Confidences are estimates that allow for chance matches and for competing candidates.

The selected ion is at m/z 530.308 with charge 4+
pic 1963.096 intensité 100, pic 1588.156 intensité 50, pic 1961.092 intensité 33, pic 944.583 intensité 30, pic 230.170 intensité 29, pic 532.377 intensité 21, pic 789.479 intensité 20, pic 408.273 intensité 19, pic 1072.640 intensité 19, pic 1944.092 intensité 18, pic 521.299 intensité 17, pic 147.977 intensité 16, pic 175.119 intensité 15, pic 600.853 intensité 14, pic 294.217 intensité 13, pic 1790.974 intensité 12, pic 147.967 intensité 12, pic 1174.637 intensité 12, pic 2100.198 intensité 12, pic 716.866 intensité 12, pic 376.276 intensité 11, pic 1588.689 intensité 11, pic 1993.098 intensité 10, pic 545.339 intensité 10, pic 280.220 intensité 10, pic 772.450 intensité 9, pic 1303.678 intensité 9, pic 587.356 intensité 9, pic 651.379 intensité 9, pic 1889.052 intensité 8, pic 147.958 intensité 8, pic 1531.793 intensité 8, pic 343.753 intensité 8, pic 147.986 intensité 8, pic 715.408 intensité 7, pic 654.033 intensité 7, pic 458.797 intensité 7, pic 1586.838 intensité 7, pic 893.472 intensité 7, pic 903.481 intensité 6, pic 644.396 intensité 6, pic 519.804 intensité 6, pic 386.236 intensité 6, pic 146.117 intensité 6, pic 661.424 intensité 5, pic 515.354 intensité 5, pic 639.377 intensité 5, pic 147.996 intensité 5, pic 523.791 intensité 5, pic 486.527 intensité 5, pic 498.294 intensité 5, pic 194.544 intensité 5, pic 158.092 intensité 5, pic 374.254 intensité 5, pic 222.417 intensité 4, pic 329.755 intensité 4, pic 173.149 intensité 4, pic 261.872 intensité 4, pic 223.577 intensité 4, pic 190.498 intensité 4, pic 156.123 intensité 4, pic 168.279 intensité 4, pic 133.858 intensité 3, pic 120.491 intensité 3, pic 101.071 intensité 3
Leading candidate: (tmt)-K(tmt)VEEQQEQEK(tmt)R, 99%
Modified residues: a TMT 6/10/11-plex tag on the N-terminus, a TMT 6/10/11-plex tag on K1 and a TMT 6/10/11-plex tag on K10 | Bonds covered: 10 of 10 | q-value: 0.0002 | Neutral mass: 2117.203 Da
Identified fragments:
- 101.071: Q immonium
- 158.092: y1-NH3
- 175.119: y1
- 230.170: cleaved tag
- 294.217: b1++
- 343.753: b2++
- 386.236: y4-H2O++
- 408.273: b3++
- 515.354: y2-NH3
- 523.791: y6++
- 532.377: y2
- 600.853: b6++
- 644.396: y3-NH3
- 661.424: y3
- 716.866: y9++
- 772.450: y4-NH3
- 789.479: y4
- 944.583: b4
- 1072.640: b5
- 1174.637: y7
- 1303.678: y8
- 1531.793: y10
- 1586.838: b9
- 1944.092: b10

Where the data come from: organism=Canis lupus familiaris. Recorded for this sample: strain: MDCK-II. Cleaved with trypsin. The data come from Orbitrap Fusion Lumos.